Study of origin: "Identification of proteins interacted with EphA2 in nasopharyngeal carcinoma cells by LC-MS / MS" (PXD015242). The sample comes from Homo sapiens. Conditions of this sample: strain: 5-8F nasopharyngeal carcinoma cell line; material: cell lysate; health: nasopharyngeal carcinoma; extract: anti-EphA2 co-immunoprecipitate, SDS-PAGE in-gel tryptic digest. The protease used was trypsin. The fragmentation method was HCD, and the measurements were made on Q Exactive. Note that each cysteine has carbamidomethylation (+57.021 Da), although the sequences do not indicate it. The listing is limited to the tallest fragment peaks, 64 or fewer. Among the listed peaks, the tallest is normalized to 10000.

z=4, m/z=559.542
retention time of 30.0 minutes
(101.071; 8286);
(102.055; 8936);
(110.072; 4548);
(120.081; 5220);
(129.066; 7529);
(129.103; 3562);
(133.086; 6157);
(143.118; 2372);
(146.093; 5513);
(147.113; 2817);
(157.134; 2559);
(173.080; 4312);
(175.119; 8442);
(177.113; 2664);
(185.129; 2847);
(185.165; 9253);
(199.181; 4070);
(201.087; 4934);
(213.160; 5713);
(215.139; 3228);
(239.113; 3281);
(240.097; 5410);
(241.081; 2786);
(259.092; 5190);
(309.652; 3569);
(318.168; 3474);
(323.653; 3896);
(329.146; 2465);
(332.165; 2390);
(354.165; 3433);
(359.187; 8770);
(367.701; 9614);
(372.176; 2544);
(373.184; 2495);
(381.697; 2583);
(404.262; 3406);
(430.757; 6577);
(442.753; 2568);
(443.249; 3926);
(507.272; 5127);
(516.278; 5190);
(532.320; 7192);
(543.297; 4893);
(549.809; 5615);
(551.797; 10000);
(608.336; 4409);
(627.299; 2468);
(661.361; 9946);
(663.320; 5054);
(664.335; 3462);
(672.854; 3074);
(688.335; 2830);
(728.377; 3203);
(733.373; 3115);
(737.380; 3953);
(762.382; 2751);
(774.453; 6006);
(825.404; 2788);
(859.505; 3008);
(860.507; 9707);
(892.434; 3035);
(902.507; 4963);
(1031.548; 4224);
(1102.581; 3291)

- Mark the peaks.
  101.071,immonium Q
102.055,immonium E
110.072,immonium H
157.134,internal-LA-CO
175.119,y1
185.129,internal-LA
201.087,internal-AE
241.081,internal-EE-H2O
259.092,internal-EE
323.653,b6-NH3^2
329.146,internal-AEQ
332.165,b6^2
354.165,internal-EEL-H2O
359.187,b3-H2O
372.176,internal-EEL
373.184,b7-NH3^2
381.697,b7^2
404.262,y3
442.753,y7-H2O^2
443.249,y7-NH3^2
507.272,y8-H2O^2
516.278,y8^2
532.320,y4
551.797,y9^2
608.336,y10^2
661.361,y5
663.320,b6
672.854,y11^2
728.377,y12-H2O^2
737.380,y12^2
762.382,b7
774.453,y6
902.507,y7
1031.548,y8
1102.581,y9

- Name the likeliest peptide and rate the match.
  [Gln->pyro-Glu]-QKHSQAVEELAEQLEQTKR
Certainty: 0.99

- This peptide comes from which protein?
  Myosin-9 (MYH9, P35579), residues 1192 to 1210.

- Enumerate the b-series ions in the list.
  b6 and b7.